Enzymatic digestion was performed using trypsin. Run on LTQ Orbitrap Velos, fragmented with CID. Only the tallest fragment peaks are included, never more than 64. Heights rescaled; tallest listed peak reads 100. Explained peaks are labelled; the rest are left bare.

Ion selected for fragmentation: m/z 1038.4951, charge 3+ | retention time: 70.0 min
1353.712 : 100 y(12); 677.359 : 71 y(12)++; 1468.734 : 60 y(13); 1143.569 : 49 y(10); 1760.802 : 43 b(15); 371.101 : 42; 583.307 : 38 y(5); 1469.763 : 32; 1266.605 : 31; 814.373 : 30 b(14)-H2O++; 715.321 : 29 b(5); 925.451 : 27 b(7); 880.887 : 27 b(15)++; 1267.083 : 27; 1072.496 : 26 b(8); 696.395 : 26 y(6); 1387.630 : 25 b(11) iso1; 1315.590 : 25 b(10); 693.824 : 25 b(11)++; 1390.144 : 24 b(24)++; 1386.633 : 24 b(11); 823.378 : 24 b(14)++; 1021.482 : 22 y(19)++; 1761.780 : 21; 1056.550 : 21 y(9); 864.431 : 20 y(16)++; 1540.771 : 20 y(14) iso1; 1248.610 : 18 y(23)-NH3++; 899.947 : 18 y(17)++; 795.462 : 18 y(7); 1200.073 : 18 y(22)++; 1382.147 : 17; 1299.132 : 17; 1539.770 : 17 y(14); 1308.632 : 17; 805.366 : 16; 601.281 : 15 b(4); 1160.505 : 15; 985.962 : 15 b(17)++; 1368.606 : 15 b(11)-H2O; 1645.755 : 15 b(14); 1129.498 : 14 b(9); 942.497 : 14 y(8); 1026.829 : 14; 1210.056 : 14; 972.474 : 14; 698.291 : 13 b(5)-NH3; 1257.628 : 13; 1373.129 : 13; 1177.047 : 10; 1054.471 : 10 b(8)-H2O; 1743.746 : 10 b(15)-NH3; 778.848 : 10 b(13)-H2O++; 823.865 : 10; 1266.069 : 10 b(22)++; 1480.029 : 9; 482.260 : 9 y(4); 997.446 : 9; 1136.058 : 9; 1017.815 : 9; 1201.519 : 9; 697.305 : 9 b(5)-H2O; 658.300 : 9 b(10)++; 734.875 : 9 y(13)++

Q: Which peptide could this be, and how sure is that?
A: ERWENPLM[Oxidation]GWASTADPLSNM[Oxidation]VLTFSTK
Estimated confidence: almost certain, 99%

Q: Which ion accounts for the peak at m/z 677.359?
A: Ion: y(12)++. m/z: 677.359. Corresponds to the last 12 residues (PLSNMVLTFSTK), charge 2+.

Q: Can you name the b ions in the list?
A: b4, b5, b7, b8, b9, b10, b11, b14, b15, b17, b22 and b24.

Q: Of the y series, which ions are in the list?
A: y4, y5, y6, y7, y8, y9, y10, y12, y13, y14, y16, y17, y19 and y22.

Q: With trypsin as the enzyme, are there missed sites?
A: The enzyme failed to cut after R2, giving a count of 1.